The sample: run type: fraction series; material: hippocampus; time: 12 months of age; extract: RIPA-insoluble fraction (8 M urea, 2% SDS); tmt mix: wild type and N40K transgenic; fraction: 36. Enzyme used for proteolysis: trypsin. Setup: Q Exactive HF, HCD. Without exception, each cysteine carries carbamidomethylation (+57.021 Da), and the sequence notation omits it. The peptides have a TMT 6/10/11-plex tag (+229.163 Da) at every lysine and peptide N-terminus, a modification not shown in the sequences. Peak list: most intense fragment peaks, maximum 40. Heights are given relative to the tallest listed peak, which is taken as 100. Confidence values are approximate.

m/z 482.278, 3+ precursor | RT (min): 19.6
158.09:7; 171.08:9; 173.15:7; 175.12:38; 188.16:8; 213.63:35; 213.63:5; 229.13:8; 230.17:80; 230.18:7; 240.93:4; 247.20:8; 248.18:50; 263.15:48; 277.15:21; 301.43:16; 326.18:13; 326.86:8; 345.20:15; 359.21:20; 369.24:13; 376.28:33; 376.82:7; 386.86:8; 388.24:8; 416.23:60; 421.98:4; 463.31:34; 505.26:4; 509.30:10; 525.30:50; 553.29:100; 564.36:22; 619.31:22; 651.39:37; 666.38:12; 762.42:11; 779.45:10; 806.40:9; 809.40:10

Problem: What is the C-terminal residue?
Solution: Lysine (K)

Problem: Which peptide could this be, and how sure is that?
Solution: EGHLQSTSK
Certainty: 99%
Runners-up: none

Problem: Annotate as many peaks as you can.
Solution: 376.28 [y1]; 463.31 [y2]; 564.36 [y3]; 651.39 [y4]; 779.45 [y5]; 359.21 [b1]; 416.23 [b2]; 553.29 [b3]; 277.15 [b3^2]; 666.38 [b4]; 762.42 [y5-NH3]; 388.24 [a2]; 525.30 [a3]; 230.17 [tag ion]

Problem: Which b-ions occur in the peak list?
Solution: b1, b2, b3 and b4.

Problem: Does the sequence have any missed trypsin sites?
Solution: It has none.

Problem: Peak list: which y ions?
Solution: y1, y2, y3, y4 and y5.